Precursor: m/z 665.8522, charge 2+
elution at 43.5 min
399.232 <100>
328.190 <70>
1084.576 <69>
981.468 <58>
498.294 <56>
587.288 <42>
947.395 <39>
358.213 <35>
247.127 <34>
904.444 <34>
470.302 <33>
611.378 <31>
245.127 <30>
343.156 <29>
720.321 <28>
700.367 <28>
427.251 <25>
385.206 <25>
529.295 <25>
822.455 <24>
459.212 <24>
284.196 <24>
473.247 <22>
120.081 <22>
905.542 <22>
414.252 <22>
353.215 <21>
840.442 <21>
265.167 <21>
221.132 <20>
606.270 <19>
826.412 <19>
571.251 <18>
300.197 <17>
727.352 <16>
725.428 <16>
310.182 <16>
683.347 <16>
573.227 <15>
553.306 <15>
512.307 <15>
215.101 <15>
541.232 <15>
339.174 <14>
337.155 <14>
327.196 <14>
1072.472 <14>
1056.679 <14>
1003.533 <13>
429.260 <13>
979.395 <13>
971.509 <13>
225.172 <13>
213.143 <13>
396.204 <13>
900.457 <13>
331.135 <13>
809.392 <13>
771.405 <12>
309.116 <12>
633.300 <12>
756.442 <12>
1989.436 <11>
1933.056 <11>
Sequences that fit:
- VDIVAINDPFID | confident, 99%
Modifications: none
Elemental formula: C61H95N13O20
Explained intensity: 41%
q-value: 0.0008
From protein: Glyceraldehyde-3-phosphate dehydrogenase (GAPDH, P04406)
Residues: 28-39
Measured neutral mass: 1329.690 Da
Annotated peaks:
120.081 → F immonium
215.101 → b2
247.127 → y2
284.196 → int. IVA
300.197 → a3
310.182 → b3-H2O
328.190 → b3
358.213 → int. PFI
427.251 → b4
470.302 → a5
473.247 → y4-H2O
498.294 → b5
606.270 → y5
611.378 → b6
720.321 → y6
725.428 → b7
822.455 → b8-H2O
840.442 → b8
904.444 → y8
1003.533 → y9
1084.576 → b10

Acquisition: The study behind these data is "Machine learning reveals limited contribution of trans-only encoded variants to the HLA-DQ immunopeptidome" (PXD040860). The analysed material came from Homo sapiens. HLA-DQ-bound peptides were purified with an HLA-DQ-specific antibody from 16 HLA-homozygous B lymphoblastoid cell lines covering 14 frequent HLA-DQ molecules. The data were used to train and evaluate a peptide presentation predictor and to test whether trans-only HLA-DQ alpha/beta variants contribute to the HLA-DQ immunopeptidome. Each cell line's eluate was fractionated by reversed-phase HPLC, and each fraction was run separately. Sample conditions: run type: fraction series; strain: IHW09063; material: HLA-homozygous B lymphoblastoid cells; medium: RPMI with 15% fetal bovine serum and sodium pyruvate; extract: HLA-DQ-bound peptides (SPVL3 antibody affinity eluate); fraction: RP-HPLC fraction 25. Take into account that no protease digestion was applied to these peptides. The mass spectrometer used for acquisition was TripleTOF 5600.